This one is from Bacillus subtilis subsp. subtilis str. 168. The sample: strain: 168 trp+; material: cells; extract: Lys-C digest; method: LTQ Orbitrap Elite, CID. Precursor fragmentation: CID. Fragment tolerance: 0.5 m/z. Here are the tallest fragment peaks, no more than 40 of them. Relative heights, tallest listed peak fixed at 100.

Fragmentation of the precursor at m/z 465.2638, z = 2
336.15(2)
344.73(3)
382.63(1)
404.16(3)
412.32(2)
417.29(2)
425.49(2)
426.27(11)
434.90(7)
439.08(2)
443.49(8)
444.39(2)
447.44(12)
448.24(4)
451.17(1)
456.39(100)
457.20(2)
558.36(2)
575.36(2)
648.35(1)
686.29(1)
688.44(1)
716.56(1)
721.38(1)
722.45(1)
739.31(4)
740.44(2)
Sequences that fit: {"QLIK[Carbamyl]HTF": 0.60}
Measured neutral mass: 928.513 Da
Ion assignments:
336.15(2) n/a
344.73(3) y5 2+
382.63(1) n/a
404.16(3) y3
412.32(2) n/a
417.29(2) n/a
425.49(2) n/a
426.27(11) n/a
434.90(7) n/a
439.08(2) n/a
443.49(8) n/a
444.39(2) n/a
447.44(12) n/a
448.24(4) n/a
451.17(1) n/a
456.39(100) p-H2O 2+
457.20(2) n/a
558.36(2) y4-NH3
575.36(2) y4
648.35(1) n/a
686.29(1) n/a
688.44(1) n/a
716.56(1) n/a
721.38(1) n/a
722.45(1) n/a
739.31(4) n/a
740.44(2) n/a